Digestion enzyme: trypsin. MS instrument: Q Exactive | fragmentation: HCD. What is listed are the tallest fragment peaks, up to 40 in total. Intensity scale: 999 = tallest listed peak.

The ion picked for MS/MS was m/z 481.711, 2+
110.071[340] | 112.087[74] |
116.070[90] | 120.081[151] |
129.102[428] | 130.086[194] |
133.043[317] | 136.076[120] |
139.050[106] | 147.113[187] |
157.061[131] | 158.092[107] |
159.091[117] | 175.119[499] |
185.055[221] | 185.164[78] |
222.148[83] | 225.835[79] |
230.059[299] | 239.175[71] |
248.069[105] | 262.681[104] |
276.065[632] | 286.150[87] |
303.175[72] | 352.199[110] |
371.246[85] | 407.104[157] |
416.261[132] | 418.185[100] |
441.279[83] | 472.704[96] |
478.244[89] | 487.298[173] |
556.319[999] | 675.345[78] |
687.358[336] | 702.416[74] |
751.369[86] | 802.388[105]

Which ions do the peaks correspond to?
* 175.12 = y1
* 303.18 = y2
* 416.26 = y3
* 487.30 = y4
* 556.32 = y5
* 687.36 = y6
* 802.39 = y7
* 276.07 = b2
* 407.10 = b3
* 158.09 = y1-NH3
* 286.15 = y2-NH3
* 133.04 = a1
* 248.07 = a2
* 472.70 = prec-H2O²⁺
* 112.09 = Imm-R-NH3

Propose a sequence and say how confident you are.
C(+57.02)DMS(-18.01)ALQR
Conf.: 90%

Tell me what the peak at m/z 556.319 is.
Assignment for m/z 556.319: y5, i.e. the last 5 residues (SALQR), charge 1+.

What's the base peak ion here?
Peak m/z 556.319 -> y5: the last 5 residues (SALQR), charge 1+.

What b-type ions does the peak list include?
b2 and b3.

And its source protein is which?
SWI/SNF-related matrix-associated actin-dependent regulator of chromatin subfamily A member 4 (SMARCA4, P51532), residues 998 to 1005.